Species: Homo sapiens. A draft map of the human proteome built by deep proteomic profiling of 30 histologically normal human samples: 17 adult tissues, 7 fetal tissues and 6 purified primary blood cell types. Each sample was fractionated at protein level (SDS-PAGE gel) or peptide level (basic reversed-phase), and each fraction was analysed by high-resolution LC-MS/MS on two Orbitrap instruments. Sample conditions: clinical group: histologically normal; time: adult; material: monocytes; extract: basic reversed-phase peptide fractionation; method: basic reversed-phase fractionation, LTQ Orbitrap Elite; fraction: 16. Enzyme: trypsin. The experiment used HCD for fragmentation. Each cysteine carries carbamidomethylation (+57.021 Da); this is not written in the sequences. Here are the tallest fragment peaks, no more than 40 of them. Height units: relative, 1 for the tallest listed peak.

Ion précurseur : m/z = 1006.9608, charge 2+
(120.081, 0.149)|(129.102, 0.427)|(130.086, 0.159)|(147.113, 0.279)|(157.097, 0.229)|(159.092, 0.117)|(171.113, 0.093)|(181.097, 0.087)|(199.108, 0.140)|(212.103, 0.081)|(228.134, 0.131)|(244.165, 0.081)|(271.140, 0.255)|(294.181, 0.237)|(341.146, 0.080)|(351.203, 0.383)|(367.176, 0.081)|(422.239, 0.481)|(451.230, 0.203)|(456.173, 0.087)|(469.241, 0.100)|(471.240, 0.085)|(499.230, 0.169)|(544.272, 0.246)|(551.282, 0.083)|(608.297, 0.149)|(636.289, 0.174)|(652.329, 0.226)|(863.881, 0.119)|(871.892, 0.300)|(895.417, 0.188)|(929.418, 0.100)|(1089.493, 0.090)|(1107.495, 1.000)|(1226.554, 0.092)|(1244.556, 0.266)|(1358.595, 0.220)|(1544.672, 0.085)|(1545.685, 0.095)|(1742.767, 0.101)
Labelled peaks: y1 +K (147.113); y2 +F (294.181); y3 +G (351.203); y4 +A (422.239); y5 +E (551.282); y6 +T (652.329); y8 +QD (895.417); y10 +PD (1107.495); y11 +H (1244.556); y12 +N (1358.595); y13 +W (1544.672); y15 +PT (1742.767); y15(2+) (871.892); b1 +[Carbamyl]-L (157.097); b2 +N (271.140); b4 +PT (469.241); y1-NH3 (130.086); y10-H2O (1089.493); y11-H2O (1226.554); b4-H2O (451.230); a1 (129.102); internal PT-CO (171.113); internal PT-H2O (181.097); internal PT (199.108); internal NP (212.103); internal PDQ (341.146); internal PDQD (456.173); internal NPTW (499.230); internal PTWNH (636.289); imm. F (120.081); imm. W (159.092); y13 iso1 (1545.685)
Best candidate: [Carbamyl]-LNPTWNHPDQDTEAGFK
Match confidence: near certain
Formula: C88H125N25O30
Monoisotopic mass: 2011.9024 Da
Error: +2.3 ppm
Bond coverage: 13 of 16
Protein: MYG1 exonuclease (MYG1, Q9HB07)
Protein positions: 202-218